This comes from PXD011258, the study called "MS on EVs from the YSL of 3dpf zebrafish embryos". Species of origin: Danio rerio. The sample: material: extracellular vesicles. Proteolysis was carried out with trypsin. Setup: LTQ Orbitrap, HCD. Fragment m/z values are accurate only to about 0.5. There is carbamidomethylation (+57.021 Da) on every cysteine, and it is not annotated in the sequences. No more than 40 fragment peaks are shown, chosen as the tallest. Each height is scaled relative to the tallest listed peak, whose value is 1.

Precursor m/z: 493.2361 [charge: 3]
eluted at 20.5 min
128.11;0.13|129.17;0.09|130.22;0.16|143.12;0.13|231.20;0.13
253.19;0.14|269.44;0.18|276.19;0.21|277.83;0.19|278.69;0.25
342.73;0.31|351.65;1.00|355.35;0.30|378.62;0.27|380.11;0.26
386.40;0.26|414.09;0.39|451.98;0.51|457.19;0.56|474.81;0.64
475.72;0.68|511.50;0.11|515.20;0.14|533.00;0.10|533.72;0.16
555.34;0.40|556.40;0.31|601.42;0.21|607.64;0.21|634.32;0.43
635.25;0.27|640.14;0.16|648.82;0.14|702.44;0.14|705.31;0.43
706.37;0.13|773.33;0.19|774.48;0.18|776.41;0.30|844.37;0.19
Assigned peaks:
m/z 128.11: a1
m/z 276.19: y2
m/z 351.65: b5 2+
m/z 515.20: y4-H2O
m/z 555.34: b4
m/z 634.32: y5
m/z 702.44: b5
m/z 705.31: y6
m/z 706.37: y6 13C
m/z 773.33: b6
m/z 776.41: y7
m/z 844.37: b7
Hits:
- [Acetyl]-IRDQM[Oxidation]AATEQEK, 0.75
- none of these, 0.25